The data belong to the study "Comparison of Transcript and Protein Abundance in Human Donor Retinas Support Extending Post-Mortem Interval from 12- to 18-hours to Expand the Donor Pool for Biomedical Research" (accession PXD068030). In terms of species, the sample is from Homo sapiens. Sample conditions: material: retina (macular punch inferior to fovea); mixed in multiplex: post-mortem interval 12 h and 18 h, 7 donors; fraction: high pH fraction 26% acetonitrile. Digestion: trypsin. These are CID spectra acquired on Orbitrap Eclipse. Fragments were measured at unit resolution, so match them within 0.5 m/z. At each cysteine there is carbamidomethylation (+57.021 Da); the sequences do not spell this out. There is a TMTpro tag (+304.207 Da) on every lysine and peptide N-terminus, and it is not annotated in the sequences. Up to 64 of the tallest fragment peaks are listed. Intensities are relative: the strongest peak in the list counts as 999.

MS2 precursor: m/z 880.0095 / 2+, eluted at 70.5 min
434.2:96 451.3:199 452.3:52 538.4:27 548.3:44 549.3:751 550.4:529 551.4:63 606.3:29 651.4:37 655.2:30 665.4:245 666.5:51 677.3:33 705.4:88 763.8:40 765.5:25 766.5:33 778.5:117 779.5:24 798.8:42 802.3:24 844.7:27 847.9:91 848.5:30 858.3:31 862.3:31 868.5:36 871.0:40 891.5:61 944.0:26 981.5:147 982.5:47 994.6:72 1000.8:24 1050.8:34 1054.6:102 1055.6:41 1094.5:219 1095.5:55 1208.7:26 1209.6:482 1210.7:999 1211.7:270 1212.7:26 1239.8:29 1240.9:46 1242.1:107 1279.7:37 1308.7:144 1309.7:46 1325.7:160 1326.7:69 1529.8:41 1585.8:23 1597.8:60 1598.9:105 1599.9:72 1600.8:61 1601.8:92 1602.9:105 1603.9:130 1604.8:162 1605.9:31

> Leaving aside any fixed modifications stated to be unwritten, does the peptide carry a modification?
Yes, the following: oxidation on M1.

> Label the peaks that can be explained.
451.3: y1+
868.5: y5+
981.5: y6+
1094.5: y7+
1208.7: y8+
452.3: b1+
665.4: b3+
778.5: b4+
891.5: b5+
1308.7: b9+
434.2: y1-NH3+
994.6: a6+
871.0: precursor-H2O++
779.5: b4+ isotope
982.5: y6+ isotope
1095.5: y7+ isotope
1309.7: b9+ isotope

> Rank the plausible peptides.
M(+15.99)VNILMANTK, very high, 99%

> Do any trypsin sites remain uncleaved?
Count: 0.

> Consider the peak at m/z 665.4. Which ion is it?
The peak at m/z 665.4 is assigned to b3+, which represents the first 3 residues (MVN), charge 1+.

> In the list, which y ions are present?
y1, y5, y6, y7 and y8.